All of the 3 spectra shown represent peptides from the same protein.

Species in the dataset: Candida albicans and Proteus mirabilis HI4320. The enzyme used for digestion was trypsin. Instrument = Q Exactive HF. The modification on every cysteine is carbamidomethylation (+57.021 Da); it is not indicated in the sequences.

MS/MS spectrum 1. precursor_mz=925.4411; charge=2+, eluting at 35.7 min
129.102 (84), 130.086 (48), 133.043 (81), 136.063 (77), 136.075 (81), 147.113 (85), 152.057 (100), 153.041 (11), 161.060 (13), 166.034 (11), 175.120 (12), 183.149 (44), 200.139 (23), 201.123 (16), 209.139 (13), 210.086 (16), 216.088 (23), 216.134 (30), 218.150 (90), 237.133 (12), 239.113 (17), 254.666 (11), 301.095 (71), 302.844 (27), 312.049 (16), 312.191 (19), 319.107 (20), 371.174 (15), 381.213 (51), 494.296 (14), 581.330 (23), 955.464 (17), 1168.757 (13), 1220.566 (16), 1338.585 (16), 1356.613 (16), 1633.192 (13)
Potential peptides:
#1 ASCPITHQDTSASLYAK	near certain
Matched peaks:
129.102 84 y1-H2O
130.086 48 y1-NH3
133.043 81 immonium C(cam)
136.063 77 ?
136.075 81 immonium Y
147.113 85 y1
152.057 100 ?
153.041 11 ?
161.060 13 ?
166.034 11 ?
175.120 12 ?
183.149 44 ?
200.139 23 y2-H2O
201.123 16 y2-NH3
209.139 13 ?
210.086 16 ?
216.088 23 ?
216.134 30 ?
218.150 90 y2
237.133 12 ?
239.113 17 TH internal
254.666 11 ?
301.095 71 b3-H2O
302.844 27 ?
312.049 16 ?
312.191 19 PIT internal
319.107 20 b3
371.174 15 CPI internal
381.213 51 y3
494.296 14 y4
581.330 23 y5
955.464 17 y9
1168.757 13 ?
1220.566 16 ?
1338.585 16 b13-H2O
1356.613 16 ?
1633.192 13 ?

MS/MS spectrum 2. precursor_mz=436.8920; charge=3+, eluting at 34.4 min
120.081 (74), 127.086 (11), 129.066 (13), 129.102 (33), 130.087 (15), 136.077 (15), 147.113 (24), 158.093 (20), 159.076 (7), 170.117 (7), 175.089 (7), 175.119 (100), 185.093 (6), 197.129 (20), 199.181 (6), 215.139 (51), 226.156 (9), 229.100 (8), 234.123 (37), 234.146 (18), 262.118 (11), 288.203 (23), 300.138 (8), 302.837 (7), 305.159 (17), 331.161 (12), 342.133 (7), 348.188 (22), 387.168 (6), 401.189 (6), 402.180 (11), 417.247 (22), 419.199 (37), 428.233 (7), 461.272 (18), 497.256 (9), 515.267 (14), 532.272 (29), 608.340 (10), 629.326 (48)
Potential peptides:
#1 KPMASADFLNSK	near certain
Matched peaks:
120.081 74 immonium F
127.086 11 ?
129.066 13 ?
129.102 33 y1-H2O
130.087 15 y1-NH3
136.077 15 ?
147.113 24 y1
158.093 20 ?
159.076 7 ?
170.117 7 ?
175.089 7 ?
175.119 100 ?
185.093 6 ?
197.129 20 ?
199.181 6 ?
215.139 51 ?
226.156 9 b2
229.100 8 ?
234.123 37 ?
234.146 18 y2
262.118 11 ?
288.203 23 ?
300.138 8 PMA internal
302.837 7 ?
305.159 17 ?
331.161 12 y3-NH3
342.133 7 ?
348.188 22 y3
387.168 6 PMAS internal
401.189 6 ?
402.180 11 ?
417.247 22 ?
419.199 37 ?
428.233 7 b4
461.272 18 y4
497.256 9 b5-H2O
515.267 14 b5
532.272 29 ?
608.340 10 y5
629.326 48 ?

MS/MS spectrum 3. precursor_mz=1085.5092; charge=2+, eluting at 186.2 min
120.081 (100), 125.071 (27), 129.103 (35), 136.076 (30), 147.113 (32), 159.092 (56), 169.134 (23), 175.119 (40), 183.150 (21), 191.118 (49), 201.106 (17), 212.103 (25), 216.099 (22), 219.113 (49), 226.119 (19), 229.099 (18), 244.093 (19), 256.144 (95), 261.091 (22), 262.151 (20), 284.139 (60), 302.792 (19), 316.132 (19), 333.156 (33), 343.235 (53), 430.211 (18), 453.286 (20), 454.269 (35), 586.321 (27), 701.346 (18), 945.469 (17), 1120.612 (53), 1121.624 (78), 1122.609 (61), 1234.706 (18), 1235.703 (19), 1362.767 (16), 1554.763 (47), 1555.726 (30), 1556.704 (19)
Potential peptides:
#1 AFNPWPMSFFMLDDQPVK	near certain
Matched peaks:
120.081 100 immonium F
125.071 27 ?
129.103 35 y1-H2O
136.076 30 ?
147.113 32 y1
159.092 56 immonium W
169.134 23 ?
175.119 40 ?
183.150 21 ?
191.118 49 a2
201.106 17 b2-H2O
212.103 25 NP internal
216.099 22 DQ-CO internal
219.113 49 b2
226.119 19 QP internal
229.099 18 PM internal
244.093 19 DQ internal
256.144 95 PW-CO internal
261.091 22 ?
262.151 20 ?
284.139 60 PW internal
302.792 19 ?
316.132 19 b3-NH3
333.156 33 b3
343.235 53 y3
430.211 18 b4
453.286 20 y4-H2O
454.269 35 y4-NH3
586.321 27 y5
701.346 18 y6
945.469 17 y8
1120.612 53 ?
1121.624 78 ?
1122.609 61 ?
1234.706 18 ?
1235.703 19 ?
1362.767 16 ?
1554.763 47 ?
1555.726 30 ?
1556.704 19 ?

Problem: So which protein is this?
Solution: Methionyl-tRNA formyltransferase (fmt, B4F1L6, Proteus mirabilis).

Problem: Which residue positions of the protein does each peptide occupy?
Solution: ASCPITHQDTSASLYAK (155-171), AFNPWPMSFFMLDDQPVK (230-247), KPMASADFLNSK (294-305).

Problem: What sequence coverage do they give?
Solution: 47 of 316 amino acid residues (15%).